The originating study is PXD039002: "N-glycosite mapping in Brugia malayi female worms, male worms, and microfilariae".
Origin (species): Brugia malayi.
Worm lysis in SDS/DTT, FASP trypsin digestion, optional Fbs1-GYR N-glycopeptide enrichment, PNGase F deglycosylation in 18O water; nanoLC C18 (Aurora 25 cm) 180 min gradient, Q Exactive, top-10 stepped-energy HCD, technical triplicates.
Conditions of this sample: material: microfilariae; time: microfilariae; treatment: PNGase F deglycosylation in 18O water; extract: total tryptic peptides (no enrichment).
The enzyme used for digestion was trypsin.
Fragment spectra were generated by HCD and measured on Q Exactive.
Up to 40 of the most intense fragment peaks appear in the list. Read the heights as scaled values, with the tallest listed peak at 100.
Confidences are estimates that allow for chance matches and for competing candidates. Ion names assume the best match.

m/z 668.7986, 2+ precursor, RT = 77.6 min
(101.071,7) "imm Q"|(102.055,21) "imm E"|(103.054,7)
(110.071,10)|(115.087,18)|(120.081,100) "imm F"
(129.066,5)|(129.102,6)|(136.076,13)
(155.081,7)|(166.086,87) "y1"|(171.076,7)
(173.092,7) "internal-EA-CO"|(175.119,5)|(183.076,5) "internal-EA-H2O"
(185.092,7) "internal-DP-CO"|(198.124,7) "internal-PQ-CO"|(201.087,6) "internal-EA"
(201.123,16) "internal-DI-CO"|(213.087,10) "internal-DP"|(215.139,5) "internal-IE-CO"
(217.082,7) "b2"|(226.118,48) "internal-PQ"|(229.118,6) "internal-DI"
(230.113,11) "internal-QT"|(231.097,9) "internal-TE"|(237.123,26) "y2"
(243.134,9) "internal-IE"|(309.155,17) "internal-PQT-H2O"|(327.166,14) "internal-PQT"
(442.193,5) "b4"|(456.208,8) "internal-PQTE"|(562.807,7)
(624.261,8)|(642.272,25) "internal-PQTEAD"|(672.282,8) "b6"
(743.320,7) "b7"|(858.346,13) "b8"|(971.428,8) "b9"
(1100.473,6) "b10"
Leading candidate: TDPQTEADIEAF, probability 99%
Modifications: none; Molecular formula: C57H85N13O24; Theoretical neutral mass: 1335.5830 Da; Precursor mass error: -0.3 ppm; Explained intensity: 84%; Bonds covered: 8 of 11; Peptide ends: one end was not made by the enzyme; Residues whose order the peaks leave open: T1-D2, P3-Q4, T5-E6